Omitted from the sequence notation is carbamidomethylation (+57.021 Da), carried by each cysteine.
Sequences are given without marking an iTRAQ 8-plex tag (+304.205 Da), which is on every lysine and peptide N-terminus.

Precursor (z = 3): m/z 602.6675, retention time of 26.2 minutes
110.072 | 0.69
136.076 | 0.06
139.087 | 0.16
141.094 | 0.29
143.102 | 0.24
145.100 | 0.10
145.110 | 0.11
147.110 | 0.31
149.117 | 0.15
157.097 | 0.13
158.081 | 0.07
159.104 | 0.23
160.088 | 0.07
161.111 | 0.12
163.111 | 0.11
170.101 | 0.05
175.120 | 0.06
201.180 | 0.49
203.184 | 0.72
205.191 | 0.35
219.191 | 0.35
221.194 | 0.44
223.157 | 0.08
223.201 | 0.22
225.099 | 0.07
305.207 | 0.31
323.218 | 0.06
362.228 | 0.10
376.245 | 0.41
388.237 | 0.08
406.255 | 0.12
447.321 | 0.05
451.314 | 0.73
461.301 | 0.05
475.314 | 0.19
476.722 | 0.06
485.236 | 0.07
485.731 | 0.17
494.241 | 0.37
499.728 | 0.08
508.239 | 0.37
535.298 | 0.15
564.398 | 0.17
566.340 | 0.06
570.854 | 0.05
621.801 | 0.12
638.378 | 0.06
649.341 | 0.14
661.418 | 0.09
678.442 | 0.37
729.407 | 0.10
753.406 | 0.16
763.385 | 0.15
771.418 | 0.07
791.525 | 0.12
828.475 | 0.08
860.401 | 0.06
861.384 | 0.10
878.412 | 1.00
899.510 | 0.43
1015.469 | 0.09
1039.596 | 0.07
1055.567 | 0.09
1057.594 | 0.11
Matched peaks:
| m/z | ion |
|---|---|
| 451.314 | y1 |
| 564.398 | y2 |
| 678.442 | y3 |
| 791.525 | y4 |
| 406.255 | b1 |
| 535.298 | b2 |
| 649.341 | b3 |
| 763.385 | b4 |
| 878.412 | b5 |
| 1015.469 | b6 |
| 508.239 | b6(2+) |
| 621.801 | b8(2+) |
| 661.418 | y3-17 |
| 860.401 | b5-18 |
| 861.384 | b5-17 |
| 499.728 | b6-17(2+) |
| 110.072 | imm(H) |
Putative peptide: TENNDHINLK
Chance of being right: 0.99
Modified residues: only the fixed ones
Error: -4.8 ppm
Intensity explained: 36%
Backbone bonds with an ion: 9 of 9
Observed mass: 1804.981 Da

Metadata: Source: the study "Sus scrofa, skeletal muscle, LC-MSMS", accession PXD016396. Sample species: Sus scrofa domesticus. Experimental condition: run type: fraction series; strain: Duroc x Landrace x Large White crossbred; material: longissimus dorsi skeletal muscle; multiplexed diets: control (1.31% lysine), lysine deficiency (0.83% lysine), lysine rescue, pooled reference; fraction: 8. The peptides result from digestion with trypsin. Instrument: Orbitrap Fusion (fragmentation by HCD).